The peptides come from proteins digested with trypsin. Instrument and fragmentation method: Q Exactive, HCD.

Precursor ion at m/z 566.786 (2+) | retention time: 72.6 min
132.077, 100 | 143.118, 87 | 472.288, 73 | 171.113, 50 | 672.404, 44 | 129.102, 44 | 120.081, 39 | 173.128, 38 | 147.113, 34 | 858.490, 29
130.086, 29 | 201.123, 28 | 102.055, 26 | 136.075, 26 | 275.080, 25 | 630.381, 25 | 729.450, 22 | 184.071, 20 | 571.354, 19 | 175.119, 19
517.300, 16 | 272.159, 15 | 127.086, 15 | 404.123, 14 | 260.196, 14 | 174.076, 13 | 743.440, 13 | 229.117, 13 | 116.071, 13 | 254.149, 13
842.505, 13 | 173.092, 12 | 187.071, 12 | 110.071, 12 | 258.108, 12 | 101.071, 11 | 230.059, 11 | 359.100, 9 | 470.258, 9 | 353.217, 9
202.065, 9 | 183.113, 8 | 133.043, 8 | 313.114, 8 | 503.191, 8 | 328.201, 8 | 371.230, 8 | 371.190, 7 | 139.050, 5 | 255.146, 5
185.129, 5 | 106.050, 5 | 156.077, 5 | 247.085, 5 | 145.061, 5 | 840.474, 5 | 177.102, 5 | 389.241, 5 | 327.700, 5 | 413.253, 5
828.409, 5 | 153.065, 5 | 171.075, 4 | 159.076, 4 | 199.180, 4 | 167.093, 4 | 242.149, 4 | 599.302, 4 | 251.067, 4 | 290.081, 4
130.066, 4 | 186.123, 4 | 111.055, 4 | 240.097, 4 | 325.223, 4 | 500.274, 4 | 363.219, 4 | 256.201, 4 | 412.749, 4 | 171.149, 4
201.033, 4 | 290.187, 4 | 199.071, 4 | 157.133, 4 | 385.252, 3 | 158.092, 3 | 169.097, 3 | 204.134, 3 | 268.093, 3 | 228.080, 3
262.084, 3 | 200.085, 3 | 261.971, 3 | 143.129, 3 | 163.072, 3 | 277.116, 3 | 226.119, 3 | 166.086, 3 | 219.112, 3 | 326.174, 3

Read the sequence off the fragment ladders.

Given a precursor m/z of 566.786 and a charge of 2+, the neutral mass equals 1131.557 Da.

y series, read from the C-terminus, starting from water plus a proton (19.018):
y1 147.113: +128.095 = K
y2 260.196: +113.083 = L/I
y3 389.241: +129.045 = E
y4 517.300: +128.059 = Q
y5 630.381: +113.081 = L/I
y6 729.450: +99.069 = V
y7 858.490: +129.040 = E
From the last y ion up to MH+: 274.07 = possibly C(+57.02) + N

b series from the N-terminal end, starting value H+ (1.007):
b2 275.080: +274.073 = possibly C(+57.02) + N
b3 404.123: +129.043 = E
b4 503.191: +99.068 = V

Result: [274.073]EVLQELK, incomplete where a mass is shown. Each L may be isoleucine.

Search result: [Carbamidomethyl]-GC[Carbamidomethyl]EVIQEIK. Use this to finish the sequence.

- [Carbamidomethyl]-GC[Carbamidomethyl]: calculated 274.074, observed 274.073
Its calculated mass is 1131.559 Da, and the precursor gives 1131.557.

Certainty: very likely
Explained peaks:
147.113,y1
260.196,y2
389.241,y3
517.300,y4
630.381,y5
729.450,y6
858.490,y7
275.080,b2
404.123,b3
503.191,b4
129.102,y1-H2O
130.086,y1-NH3
371.230,y3-H2O
500.274,y4-NH3
840.474,y7-H2O
247.085,a2
101.071,imm. Q
102.055,imm. E
133.043,imm. C(cam)